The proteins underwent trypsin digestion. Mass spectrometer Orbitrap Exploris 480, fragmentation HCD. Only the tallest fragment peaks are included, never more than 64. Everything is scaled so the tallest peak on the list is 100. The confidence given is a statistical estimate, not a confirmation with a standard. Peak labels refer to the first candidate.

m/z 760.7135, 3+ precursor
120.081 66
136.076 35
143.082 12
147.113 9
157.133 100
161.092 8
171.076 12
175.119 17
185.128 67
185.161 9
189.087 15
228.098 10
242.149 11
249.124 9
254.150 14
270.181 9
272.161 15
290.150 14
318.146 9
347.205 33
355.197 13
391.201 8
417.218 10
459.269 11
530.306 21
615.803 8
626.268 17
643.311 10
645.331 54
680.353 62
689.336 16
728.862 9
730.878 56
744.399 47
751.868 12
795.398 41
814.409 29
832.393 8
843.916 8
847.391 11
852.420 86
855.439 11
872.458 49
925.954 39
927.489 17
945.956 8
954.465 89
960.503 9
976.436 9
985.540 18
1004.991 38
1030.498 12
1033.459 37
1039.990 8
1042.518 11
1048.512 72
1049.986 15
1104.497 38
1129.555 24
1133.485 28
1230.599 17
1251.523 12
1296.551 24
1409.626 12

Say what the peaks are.
175.119,y(1) +R
347.205,y(3) +TA
680.353,y(12)^2
730.878,y(13)^2 +T
795.398,y(14)^2 +E
852.420,y(15)^2 +N
925.954,y(16)^2 +F
954.465,y(17)^2 +G
1004.991,y(18)^2 +T
1048.512,y(19)^2 +S
185.128,b(2) +AL
272.161,b(3) +S
945.956,y(17)-17^2
1039.990,y(19)-17^2
254.150,b(3)-18
355.197,b(4)-18
157.133,a(2)
161.092,internal-ST-28
171.076,internal-ST-18
189.087,internal-ST
120.081,imm. F

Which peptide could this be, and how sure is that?
1) ALSTGFNETPELASRPFDTAR (secure)
Probable co-eluting peptide: GRDIGSGPYDDYLQVDAAVNR/3 at m/z 761.03, with y(4) 459.269, y(5) 530.306, b(7) 643.311, y(6) 645.331, y(7) 744.399, y(8) 872.458, y(9) 985.540, b(11) 1133.485, b(12) 1296.551, b(13) 1409.626